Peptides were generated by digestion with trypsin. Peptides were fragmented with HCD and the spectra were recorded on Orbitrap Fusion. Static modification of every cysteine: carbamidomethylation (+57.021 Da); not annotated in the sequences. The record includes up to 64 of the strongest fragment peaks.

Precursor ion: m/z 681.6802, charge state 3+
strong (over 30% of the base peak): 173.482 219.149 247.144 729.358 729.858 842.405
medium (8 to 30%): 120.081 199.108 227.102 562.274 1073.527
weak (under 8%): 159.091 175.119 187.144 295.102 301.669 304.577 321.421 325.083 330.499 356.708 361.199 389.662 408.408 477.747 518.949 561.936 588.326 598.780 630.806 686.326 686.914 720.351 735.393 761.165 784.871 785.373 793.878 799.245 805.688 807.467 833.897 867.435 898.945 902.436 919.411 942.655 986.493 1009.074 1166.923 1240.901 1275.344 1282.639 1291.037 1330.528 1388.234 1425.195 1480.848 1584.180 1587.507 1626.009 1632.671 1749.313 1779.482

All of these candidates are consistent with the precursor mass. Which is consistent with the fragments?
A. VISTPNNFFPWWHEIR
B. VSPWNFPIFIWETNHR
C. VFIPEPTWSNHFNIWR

Option C.

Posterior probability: 99%
Marked peaks: imm F (120.08) | imm W (159.09) | y1 (175.12) | PT internal (199.11) | a2 (219.15) | PE internal (227.10) | b2 (247.14) | y2 (361.20) | y13+++ (561.94) | y4 (588.33) | y11-H2O++ (720.35) | y11++ (729.36) | y11++ 13C (729.86) | y5 (735.39) | y12-H2O++ (784.87) | b13++ (785.37) | y12++ (793.88) | y13-NH3++ (833.90) | y13++ (842.41) | y14++ (898.95) | y7 (986.49) | y8 (1073.53)